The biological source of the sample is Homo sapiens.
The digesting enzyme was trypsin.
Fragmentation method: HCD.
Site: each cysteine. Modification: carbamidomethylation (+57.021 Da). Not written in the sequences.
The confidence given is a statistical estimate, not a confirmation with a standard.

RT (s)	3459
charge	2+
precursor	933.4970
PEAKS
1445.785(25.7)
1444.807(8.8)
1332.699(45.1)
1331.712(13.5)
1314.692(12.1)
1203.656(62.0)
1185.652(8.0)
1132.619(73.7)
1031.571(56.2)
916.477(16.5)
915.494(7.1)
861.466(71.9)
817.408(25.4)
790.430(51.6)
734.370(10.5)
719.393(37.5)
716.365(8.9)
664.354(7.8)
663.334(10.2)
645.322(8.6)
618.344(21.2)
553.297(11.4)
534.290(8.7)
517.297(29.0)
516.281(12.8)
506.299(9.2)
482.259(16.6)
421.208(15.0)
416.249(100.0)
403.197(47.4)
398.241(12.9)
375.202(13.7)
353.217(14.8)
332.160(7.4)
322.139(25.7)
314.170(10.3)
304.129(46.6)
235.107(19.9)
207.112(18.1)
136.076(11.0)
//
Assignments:
y4	416.249
y5 +T	517.297
y6 +T	618.344
y7 +T	719.393
y8 +A	790.430
y9 +A	861.466
y11 +VA	1031.571
y12 +T	1132.619
y13 +A	1203.656
y14 +Q[Deamidated]	1332.699
y15 +L	1445.785
b2 +AY	235.107
b3 +S	322.139
b4 +V	421.208
b5 +L	534.290
b6 +Q[Deamidated]	663.334
b7 +A	734.370
y4-H2O	398.241
y13-H2O	1185.652
y14-H2O	1314.692
b3-H2O	304.129
b4-H2O	403.197
b6-H2O	645.322
b7-H2O	716.365
b8-H2O	817.408
b9-H2O	916.477
a2	207.112
a5	506.299
int. LQ[Deamidated]A	314.170
Imm-Y	136.076
Candidate: AYSVLQ[Deamidated]ATVAAATTTPTAK - 99%
Modifications: deamidation on Q6 | Elemental formula: C82H136N20O29 | Theoretical neutral mass: 1864.9782 Da | Precursor mass error: +0.7 ppm | Matched intensity: 89% | Species: Homo sapiens | Neutral mass: 1864.979 Da | Order taken from the database: A1-Y2, V9-A10, P16-K19